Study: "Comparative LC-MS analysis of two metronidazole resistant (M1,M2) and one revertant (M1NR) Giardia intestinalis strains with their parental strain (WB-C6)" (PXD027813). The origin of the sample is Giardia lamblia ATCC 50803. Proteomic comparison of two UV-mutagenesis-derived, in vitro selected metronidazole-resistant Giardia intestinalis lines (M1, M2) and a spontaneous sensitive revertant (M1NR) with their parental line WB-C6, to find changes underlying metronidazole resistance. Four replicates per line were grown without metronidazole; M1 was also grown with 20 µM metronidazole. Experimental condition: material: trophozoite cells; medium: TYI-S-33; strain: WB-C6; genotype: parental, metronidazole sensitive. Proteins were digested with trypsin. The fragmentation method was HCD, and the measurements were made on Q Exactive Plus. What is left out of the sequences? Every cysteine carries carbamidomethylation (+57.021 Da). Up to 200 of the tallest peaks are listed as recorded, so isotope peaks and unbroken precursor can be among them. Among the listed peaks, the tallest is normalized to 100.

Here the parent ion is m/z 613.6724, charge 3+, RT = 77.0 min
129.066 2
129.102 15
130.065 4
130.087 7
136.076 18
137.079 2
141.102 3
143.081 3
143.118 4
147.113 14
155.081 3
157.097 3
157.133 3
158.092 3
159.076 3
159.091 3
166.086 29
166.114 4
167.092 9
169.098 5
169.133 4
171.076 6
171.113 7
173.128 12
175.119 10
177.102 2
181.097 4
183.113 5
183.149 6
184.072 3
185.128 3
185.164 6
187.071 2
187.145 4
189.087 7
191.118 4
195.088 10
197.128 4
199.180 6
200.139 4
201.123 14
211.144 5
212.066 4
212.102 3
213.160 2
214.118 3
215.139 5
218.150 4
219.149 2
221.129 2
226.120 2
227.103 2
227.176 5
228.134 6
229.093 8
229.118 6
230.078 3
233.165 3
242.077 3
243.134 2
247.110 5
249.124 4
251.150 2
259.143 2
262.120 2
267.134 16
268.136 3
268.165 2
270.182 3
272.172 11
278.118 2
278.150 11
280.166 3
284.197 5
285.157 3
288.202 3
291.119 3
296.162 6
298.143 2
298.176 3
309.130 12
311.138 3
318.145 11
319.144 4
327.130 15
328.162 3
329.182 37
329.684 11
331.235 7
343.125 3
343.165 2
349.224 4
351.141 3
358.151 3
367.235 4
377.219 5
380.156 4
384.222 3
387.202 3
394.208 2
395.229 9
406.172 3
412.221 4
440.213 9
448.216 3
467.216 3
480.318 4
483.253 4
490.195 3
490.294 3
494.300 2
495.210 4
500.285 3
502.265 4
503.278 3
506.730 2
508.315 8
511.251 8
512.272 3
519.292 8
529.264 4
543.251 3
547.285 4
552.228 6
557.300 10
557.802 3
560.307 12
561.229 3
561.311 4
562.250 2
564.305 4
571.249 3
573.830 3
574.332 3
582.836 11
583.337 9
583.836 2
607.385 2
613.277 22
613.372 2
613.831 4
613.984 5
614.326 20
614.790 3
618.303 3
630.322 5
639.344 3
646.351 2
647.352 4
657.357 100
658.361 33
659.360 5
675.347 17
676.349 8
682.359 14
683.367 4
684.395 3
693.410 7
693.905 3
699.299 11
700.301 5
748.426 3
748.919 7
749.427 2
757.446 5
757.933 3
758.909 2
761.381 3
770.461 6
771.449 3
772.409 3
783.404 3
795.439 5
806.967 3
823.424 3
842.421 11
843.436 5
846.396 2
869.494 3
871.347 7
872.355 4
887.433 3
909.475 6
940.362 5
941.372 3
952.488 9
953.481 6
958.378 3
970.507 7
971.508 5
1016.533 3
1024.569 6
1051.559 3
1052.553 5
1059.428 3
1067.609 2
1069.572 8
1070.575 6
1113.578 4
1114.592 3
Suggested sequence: VGINYQPPTVIPGGDLAK, confident
Calculated mass: 1837.9938 Da
Error: +0.9 ppm
Matched intensity: 43%
Bonds covered: 14 of 17
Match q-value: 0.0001
Protein match: Tubulin alpha chain (GL50803_00103676, A8BPC0)
Protein positions: 353-370
Species: Giardia intestinalis
Stretches of unproven order: V1-G2, P8-T9, G14-D15
Fragment matches: 129.10: a2 | 130.09: y1-NH3 | 136.08: Y immonium | 137.08: Y immonium isotope | 147.11: y1 | 157.10: b2 | 200.14: y2-H2O | 201.12: y2-NH3 | 212.10: internal PGG | 218.15: y2 | 230.08: internal GGD | 268.17: internal IPG | 270.18: b3 | 278.15: internal PPT-H2O | 280.17: internal PTV-H2O | 285.16: internal GIN | 296.16: internal PPT | 298.18: internal PTV | 327.13: internal PGGD | 329.18: y7++ | 329.68: y7++ isotope | 331.24: y3 | 343.17: internal GGDL | 367.24: internal VIPG | 384.22: b4 | 395.23: internal PPTV | 406.17: internal NYQ | 440.21: internal PGGDL | 503.28: y5 | 508.32: internal PPTVI | 511.25: internal PGGDLA | 519.29: a5 | 547.29: b5 | 560.31: y6 | 561.31: y6 isotope | 573.83: y12-H2O++ | 574.33: y12-H2O++ isotope | 582.84: y12++ | 583.34: y12++ isotope | 583.84: y12++ 2nd isotope | 639.34: y7-H2O | 647.35: a6 | 657.36: y7 | 658.36: y7 isotope | 659.36: y7 2nd isotope | 675.35: b6 | 676.35: b6 isotope | 772.41: b7 | 952.49: b9-H2O | 970.51: b9 | 971.51: b9 isotope | 1051.56: b10-H2O | 1052.55: b10-NH3 | 1067.61: y11 | 1069.57: b10 | 1070.58: b10 isotope